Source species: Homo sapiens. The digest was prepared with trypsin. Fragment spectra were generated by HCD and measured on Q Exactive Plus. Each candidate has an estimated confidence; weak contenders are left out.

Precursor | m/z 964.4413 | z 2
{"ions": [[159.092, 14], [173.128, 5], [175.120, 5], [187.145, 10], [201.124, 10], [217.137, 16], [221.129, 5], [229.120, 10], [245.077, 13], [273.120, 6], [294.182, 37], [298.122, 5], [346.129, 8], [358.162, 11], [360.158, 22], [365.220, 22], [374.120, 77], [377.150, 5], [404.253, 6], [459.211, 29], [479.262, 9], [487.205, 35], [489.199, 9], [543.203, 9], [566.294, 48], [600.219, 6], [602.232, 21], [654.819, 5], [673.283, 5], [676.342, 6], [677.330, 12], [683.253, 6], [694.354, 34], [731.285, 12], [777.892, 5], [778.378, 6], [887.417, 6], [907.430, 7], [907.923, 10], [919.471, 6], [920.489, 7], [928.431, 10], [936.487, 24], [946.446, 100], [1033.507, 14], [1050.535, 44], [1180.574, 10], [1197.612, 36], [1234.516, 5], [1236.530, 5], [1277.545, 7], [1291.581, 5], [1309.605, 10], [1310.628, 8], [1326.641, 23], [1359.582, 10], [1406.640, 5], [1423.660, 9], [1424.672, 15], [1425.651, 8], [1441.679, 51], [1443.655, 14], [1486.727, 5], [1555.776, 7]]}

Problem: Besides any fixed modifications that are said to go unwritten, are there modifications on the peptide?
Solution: Yes. Mods: cyclisation to pyroglutamate on the N-terminus and a diglycine remnant of ubiquitin on K9.

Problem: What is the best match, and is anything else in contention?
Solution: [-17.0265]-QMMIDEFNK[+114.0429]QSNAFK
Probability correct: 99%
Alternatives: -

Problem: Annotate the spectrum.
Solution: 201.124 ID-28 internal; 229.120 ID internal; 245.077 DE internal; 273.120 SNA internal; 294.182 y2; 346.129 a3; 358.162 IDE internal; 360.158 MID internal; 365.220 y3; 374.120 b3; 459.211 a4; 479.262 y4; 487.205 b4; 489.199 MIDE internal; 566.294 y5; 602.232 b5; 654.819 y10-18(2+); 673.283 b10-17(2+); 676.342 y6-18; 677.330 y6-17; 694.354 y6; 919.471 y7-17; 936.487 y7; 1033.507 y8-17; 1050.535 y8; 1180.574 y9-17; 1197.612 y9; 1234.516 b9; 1326.641 y10; 1423.660 y11-18; 1424.672 y11-18 isotope; 1441.679 y11

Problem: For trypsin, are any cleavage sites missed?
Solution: None were missed.

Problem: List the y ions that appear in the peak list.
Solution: y2, y3, y4, y5, y6, y7, y8, y9, y10 and y11.

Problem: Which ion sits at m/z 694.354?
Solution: The peak at m/z 694.354 is assigned to y6, which represents the last 6 residues (QSNAFK), charge 1+.